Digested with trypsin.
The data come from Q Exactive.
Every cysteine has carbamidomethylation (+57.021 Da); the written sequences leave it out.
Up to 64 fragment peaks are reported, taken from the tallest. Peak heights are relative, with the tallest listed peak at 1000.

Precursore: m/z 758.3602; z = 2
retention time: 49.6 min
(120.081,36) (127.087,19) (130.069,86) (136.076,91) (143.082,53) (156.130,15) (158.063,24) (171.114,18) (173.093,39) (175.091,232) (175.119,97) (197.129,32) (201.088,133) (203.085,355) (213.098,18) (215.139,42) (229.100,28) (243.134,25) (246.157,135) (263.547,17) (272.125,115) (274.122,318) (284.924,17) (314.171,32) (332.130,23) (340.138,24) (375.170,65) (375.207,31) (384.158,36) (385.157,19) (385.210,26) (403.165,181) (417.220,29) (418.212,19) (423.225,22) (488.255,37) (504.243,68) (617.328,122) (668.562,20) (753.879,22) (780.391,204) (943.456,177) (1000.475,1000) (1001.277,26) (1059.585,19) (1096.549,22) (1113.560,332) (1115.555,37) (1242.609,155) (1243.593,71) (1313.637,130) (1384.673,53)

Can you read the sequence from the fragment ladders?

The precursor ion at m/z 758.3602 carries charge 2+, so its neutral mass is 1514.706 Da.

Start at 19.018 (water plus a proton) and follow the y series from the C-terminus:
y1 175.119: +156.101 = R
y2 246.157: +71.038 = A
y4 504.243: +258.086 = maybe E + E
y5 617.328: +113.085 = L/I
y6 780.391: +163.063 = Y
y7 943.456: +163.065 = Y
y8 1000.475: +57.019 = G
y9 1113.560: +113.085 = L/I
y10 1242.609: +129.049 = E
y11 1313.637: +71.028 = A
y12 1384.673: +71.036 = A
Subtract the last y ion from the whole peptide (MH+): 131.04 = M

b ladder, starting at 1.007 for a proton, read from the N-terminus:
b2 203.085: +202.078 = maybe A + M, or D + S, or T + T; order not shown
b3 274.122: +71.037 = A
b4 403.165: +129.043 = E

These singly charged ions give only part of the sequence: MAAELGYYL[258.086 Da]AR. L stands for leucine or isoleucine, which have the same mass.

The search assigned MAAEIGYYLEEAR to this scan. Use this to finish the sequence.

258.086 Da is EE, whose residues add up to 258.085.
Peptide mass: 1514.708 Da (calculated).

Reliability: almost certain, 99%
Peaks accounted for: y8 1000.475, b2 203.085, y9 1113.560, b3 274.122, a2 175.091, y6 780.391, b4 403.165, y7 943.456, y10 1242.609, y2 246.157, internal AE 201.088, y11 1313.637, y5 617.328, internal AAE 272.125, y1 175.119, imm(Y) 136.076, y4 504.243, a4 375.170, internal AA 143.082, y12 1384.673, internal EI-28 215.139, internal AE-28 173.093, internal GYY 384.158, internal AEI 314.171, internal AAEI 385.210, internal EI 243.134, b4-18 385.157, internal IG 171.114